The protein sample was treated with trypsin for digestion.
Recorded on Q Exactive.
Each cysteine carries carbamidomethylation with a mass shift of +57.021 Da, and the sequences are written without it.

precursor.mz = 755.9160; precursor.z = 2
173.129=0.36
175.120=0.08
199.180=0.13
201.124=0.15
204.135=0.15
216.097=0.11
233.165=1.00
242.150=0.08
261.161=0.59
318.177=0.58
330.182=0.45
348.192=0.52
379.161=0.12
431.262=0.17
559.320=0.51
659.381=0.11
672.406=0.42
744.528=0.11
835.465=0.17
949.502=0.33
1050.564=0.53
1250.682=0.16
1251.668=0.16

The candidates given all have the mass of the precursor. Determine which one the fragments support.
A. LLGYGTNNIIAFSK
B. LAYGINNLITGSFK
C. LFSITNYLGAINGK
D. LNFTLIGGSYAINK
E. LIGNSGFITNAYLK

Which one? C, LFSITNYLGAINGK.

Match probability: 99%
Matched peaks:
m/z 173.129: internal SI-28
m/z 201.124: internal SI
m/z 204.135: y2
m/z 216.097: internal TN
m/z 233.165: a2
m/z 242.150: internal LGA
m/z 261.161: b2
m/z 318.177: y3
m/z 330.182: b3-18
m/z 348.192: b3
m/z 379.161: internal TNY
m/z 431.262: y4
m/z 559.320: y6
m/z 672.406: y7
m/z 835.465: y8
m/z 949.502: y9
m/z 1050.564: y10
m/z 1250.682: y12